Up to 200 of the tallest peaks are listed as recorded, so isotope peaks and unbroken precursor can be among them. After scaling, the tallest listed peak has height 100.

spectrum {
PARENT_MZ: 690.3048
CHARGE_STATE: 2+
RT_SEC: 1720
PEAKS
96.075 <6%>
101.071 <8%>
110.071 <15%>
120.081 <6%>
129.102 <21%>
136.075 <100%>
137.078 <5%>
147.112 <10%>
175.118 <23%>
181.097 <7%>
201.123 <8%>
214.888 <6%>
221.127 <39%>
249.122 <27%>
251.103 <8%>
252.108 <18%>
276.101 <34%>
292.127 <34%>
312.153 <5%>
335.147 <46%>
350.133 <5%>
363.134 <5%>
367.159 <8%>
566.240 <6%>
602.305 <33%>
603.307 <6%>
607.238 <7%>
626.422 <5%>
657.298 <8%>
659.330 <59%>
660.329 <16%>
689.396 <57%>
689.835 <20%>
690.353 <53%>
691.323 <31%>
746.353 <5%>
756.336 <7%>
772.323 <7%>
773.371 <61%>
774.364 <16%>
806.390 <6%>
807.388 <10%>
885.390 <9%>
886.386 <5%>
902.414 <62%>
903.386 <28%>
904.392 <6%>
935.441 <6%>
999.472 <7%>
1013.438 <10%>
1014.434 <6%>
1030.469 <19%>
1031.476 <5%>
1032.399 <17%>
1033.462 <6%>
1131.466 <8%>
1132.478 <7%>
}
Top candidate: ADYQENGPGIC(+57.02)R, confident
Monoisotopic mass: 1378.5936 Da
Precursor error: +1.1 ppm
Share of listed intensity explained: 50%
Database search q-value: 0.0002
Organism: Nasonia vitripennis
Observed mass: 1378.595 Da
Ions assigned:
| m/z | ion |
|---|---|
| 175.118 | y1 +R |
| 335.147 | y2 +C(+57.02) |
| 602.305 | y5 +PGI |
| 659.330 | y6 +G |
| 773.371 | y7 +N |
| 902.414 | y8 +E |
| 1030.469 | y9 +Q |
| 350.133 | b3 +ADY |
| 607.238 | b5 +QE |
| 756.336 | y7-NH3 |
| 885.390 | y8-NH3 |
| 1013.438 | y9-NH3 |
| 292.127 | internal-YQ |
| 101.071 | imm(Q) |
| 136.075 | imm(Y) |
| 137.078 | imm(Y) iso1 |
| 603.307 | y5 iso1 |
| 660.329 | y6 iso1 |
| 886.386 | y8-NH3 iso1 |
| 1014.434 | y9-NH3 iso1 |
| 1031.476 | y9 iso1 |

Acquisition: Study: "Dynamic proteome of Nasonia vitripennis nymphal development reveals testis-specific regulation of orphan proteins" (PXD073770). Material from Nasonia vitripennis was analysed. The protein sample was treated with trypsin for digestion. The measurements were made on Q Exactive HF.